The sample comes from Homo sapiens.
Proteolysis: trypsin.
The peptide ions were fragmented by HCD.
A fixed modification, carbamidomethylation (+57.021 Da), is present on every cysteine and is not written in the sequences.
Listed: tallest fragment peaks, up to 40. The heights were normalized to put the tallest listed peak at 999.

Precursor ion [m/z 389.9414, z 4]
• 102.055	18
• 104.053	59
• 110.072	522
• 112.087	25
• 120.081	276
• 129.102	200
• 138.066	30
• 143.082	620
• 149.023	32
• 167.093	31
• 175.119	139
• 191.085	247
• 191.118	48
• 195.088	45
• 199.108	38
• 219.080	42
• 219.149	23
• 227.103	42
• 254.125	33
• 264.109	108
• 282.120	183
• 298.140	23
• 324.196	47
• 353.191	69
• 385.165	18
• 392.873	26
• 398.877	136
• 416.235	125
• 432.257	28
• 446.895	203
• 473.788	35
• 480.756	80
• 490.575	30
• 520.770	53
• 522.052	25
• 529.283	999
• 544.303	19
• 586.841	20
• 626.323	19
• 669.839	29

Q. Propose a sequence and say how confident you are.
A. SMSGHPEAAQMVRR
Conf.: almost certain

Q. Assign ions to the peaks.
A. [(102.06, "imm(E)"), (104.05, "imm(M)"), (110.07, "imm(H)"), (112.09, "imm(R-17)"), (143.08, "internal-AA"), (167.09, "internal-GH-28"), (175.12, "y1"), (191.09, "a2"), (195.09, "internal-GH"), (199.11, "internal-PE-28"), (219.08, "b2"), (227.10, "internal-PE"), (264.11, "internal-SGH-18"), (282.12, "internal-SGH"), (298.14, "internal-PEA"), (353.19, "y9^3"), (398.88, "y10^3"), (416.24, "y7^2"), (446.90, "y12^3"), (480.76, "y8^2"), (490.58, "y13^3"), (520.77, "y9-17^2"), (529.28, "y9^2"), (544.30, "y4-17"), (626.32, "y11^2"), (669.84, "y12^2")]

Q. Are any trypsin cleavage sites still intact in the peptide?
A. Total missed: 1 (after R13).

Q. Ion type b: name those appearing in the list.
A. b2.